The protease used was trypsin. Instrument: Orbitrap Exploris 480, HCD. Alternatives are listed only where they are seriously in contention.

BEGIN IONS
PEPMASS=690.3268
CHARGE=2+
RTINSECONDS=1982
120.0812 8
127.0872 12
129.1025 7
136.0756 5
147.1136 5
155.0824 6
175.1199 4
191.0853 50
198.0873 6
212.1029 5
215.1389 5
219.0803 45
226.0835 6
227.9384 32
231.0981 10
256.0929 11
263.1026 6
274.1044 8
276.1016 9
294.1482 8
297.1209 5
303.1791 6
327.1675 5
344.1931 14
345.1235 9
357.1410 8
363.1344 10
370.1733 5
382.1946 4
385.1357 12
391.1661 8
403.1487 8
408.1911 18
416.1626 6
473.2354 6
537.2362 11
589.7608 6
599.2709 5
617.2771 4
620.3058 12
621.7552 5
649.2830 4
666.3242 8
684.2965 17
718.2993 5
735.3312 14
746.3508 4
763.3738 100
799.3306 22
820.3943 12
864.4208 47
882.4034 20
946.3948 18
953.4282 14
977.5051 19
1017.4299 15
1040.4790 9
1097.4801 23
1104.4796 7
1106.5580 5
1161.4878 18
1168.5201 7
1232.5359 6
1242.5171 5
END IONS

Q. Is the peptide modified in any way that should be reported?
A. No modifications to list.

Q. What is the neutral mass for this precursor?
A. 1378.639 Da = 2 × (m/z − 1.00728).

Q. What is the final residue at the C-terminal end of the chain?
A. Arginine, written R.

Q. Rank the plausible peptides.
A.
#1 GDTELTPSFEQR 99%

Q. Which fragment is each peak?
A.
mz,ion
120.0812,immonium F
175.1199,y1
256.0929,b3-H2O
274.1044,b3
303.1791,y2
382.1946,y6++
385.1357,b4-H2O
403.1487,b4
599.2709,b6-H2O
617.2771,b6
649.2830,y5-NH3
666.3242,y5
746.3508,y6-NH3
763.3738,y6
864.4208,y7
977.5051,y8
1106.5580,y9
Further peaks fit a co-eluting peptide: M(ox)AGSAFDFENM(ox)K, charge 2, m/z 690.29; its peaks: y1 147.1136, b2 219.0803, b3 276.1016, y2 294.1482, b4 363.1344, y3 408.1911, y4 537.2362, y6 799.3306, y9 1104.4796, y10 1161.4878, y11 1232.5359